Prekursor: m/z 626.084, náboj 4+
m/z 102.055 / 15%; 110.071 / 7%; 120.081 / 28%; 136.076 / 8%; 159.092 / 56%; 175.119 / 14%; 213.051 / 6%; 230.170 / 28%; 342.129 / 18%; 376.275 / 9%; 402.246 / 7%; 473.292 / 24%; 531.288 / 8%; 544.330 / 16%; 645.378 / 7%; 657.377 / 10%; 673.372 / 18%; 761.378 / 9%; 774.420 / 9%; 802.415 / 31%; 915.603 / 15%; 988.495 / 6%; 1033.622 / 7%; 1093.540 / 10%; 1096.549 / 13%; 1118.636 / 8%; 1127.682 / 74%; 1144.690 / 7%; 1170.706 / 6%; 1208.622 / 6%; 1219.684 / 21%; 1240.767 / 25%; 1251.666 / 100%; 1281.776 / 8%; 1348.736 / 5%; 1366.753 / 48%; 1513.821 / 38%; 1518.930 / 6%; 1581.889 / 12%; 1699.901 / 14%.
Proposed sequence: K[TMT6plex]DAEEWFFTK[TMT6plex]TEELNR (0.70); or [TMT6plex]-KDAEEWFFTK[TMT6plex]TEELNR (0.30)
Measured neutral mass: 2500.307 Da
Annotated peaks under the best match: 102.055 -> imm(E), 120.081 -> imm(F), 159.092 -> imm(W), 175.119 -> y1, 230.170 -> whole tag, 402.246 -> y3, 473.292 -> b2, 531.288 -> y4, 544.330 -> b3, 645.378 -> a4, 673.372 -> b4, 761.378 -> y6, 774.420 -> a5, 802.415 -> b5, 988.495 -> b6, 1118.636 -> y7, 1219.684 -> y8, 1348.736 -> y9-H2O, 1366.753 -> y9, 1513.821 -> y10, 1699.901 -> y11

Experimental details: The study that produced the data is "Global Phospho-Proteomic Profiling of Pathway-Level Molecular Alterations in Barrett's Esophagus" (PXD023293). The sample was sourced from Homo sapiens. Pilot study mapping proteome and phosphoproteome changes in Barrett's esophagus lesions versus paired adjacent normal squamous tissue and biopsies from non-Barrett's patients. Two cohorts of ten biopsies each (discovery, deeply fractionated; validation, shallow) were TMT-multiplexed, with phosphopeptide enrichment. Recorded for this sample: material: esophageal biopsy; multiplexed: Barrett's esophagus, paired adjacent normal and non-Barrett's control biopsies. Enzymatic digestion was performed using trypsin. MS/MS acquired on Q Exactive HF-X. Note that fragments of known charge are reported as if singly charged.